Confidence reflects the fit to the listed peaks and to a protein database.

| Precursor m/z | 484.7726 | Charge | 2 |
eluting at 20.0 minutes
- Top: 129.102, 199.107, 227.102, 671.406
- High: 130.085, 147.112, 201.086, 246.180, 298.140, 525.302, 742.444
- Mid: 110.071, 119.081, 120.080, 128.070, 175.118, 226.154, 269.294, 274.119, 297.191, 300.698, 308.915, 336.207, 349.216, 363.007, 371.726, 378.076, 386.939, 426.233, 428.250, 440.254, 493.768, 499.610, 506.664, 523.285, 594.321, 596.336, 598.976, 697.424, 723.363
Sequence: (+26.02)-AEAPKAEVK
Conf.: fairly high, 85%
Modifications: an acetaldehyde adduct on the N-terminus | Monoisotopic mass: 967.5338 Da | Error: -3.3 ppm | Share of listed intensity explained: 75% | Taxon: Flavobacterium johnsoniae
Interpreted peaks: 129.102 y1-18, 130.085 y1-17, 147.112 y1, 199.107 a2, 201.086 internal-EA, 226.154 internal-PK, 227.102 b2, 246.180 y2, 297.191 internal-APK, 298.140 b3, 336.207 y6^2, 371.726 y7^2, 426.233 internal-EAPK, 428.250 y4-18, 523.285 b5, 525.302 internal-PKAEV, 594.321 b6, 671.406 y6, 723.363 b7, 742.444 y7

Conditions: Sample origin: Flavobacterium johnsoniae UW101. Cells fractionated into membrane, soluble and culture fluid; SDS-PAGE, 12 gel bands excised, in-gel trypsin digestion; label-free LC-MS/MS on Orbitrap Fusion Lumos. Sample conditions: strain: UW101; extract: SDS-PAGE gel bands, trypsin digest. Enzyme: trypsin. For these measurements the instrument was Orbitrap Fusion Lumos.